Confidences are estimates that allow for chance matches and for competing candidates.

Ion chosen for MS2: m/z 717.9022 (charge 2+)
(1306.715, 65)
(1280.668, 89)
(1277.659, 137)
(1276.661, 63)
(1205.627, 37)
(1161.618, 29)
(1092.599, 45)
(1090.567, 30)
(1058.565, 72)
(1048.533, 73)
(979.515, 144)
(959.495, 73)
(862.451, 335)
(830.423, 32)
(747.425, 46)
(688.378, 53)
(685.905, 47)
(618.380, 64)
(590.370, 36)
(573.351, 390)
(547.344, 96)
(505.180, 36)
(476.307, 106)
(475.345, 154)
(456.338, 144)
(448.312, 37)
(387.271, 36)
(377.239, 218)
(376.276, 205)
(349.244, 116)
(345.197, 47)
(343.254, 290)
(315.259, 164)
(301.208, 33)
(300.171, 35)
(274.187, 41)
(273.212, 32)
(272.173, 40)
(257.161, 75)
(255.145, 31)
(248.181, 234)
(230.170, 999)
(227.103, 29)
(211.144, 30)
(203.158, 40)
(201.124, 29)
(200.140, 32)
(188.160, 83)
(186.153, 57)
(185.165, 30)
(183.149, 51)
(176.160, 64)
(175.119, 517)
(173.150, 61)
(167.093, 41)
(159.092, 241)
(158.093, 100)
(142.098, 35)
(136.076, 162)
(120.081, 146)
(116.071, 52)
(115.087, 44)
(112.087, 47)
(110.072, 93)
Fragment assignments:
175.12: y1 +R
274.19: y2 +V
387.27: y3 +L
573.35: y4 +W
688.38: y5 +D
959.50: y8 +AAE
1058.57: y9 +V
377.24: b1 +[TMT6plex]-F
476.31: b2 +V
547.34: b3 +A
618.38: b4 +A
747.43: b5 +E
862.45: b6 +D
1048.53: b7 +W
1161.62: b8 +L
158.09: y1-NH3
257.16: y2-NH3
349.24: a1
448.31: a2
300.17: WL internal
112.09: R-NH3 immonium
120.08: F immonium
159.09: W immonium
230.17: tag ion
Proposed peptide: [TMT6plex]-FVAAEDWLVR [99%]
Chemical formula: C65[13C]4H104N15[15N]O17
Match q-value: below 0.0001
Observed mass: 1433.790 Da
Residues whose order the peaks leave open: none

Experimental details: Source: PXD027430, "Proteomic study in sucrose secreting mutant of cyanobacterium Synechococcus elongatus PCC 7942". Sample species: Synechococcus elongatus PCC 7942 = FACHB-805. Conditions of this sample: strain: PCC 7942. Proteolysis: trypsin. Acquisition was done on Q Exactive HF.